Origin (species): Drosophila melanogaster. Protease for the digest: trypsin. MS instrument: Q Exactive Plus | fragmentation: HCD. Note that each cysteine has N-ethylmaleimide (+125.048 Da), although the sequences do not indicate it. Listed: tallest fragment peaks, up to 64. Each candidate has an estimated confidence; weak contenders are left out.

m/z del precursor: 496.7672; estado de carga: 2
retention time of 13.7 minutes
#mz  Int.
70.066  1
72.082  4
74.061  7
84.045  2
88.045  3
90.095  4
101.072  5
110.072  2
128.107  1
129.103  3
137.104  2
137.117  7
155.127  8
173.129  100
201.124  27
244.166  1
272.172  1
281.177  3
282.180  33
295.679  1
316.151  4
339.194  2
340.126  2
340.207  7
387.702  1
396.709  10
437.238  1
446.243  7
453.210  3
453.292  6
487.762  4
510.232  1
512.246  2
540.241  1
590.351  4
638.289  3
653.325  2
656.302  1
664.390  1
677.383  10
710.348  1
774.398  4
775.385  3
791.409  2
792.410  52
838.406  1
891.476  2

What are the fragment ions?
y1 +K(+8.01) = 155.127, y3 +GQ = 340.207, y4 +L = 453.292, y5 +H = 590.351, y5^2 = 295.679, y6 +S = 677.383, y6^2 = 339.194, y7 +D = 792.410, y7^2 = 396.709, y8 +V = 891.476, y8^2 = 446.243, b2 +TV = 201.124, b3 +D = 316.151, b5 +SH = 540.241, b6 +L = 653.325, b7 +G = 710.348, b8 +Q = 838.406, y1-18 = 137.117, y7-18 = 774.398, y7-17 = 775.385, y7-18^2 = 387.702, y8-18^2 = 437.238, a1 = 74.061, a2 = 173.129, a5 = 512.246, parent-18^2 = 487.762, int(DSH) = 340.126, int(DSHL) = 453.210, immonium V = 72.082, immonium Q-17 = 84.045, immonium Q = 101.072, immonium H = 110.072

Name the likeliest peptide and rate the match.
{"TVDSHLGQK(+8.01)": "near certain"}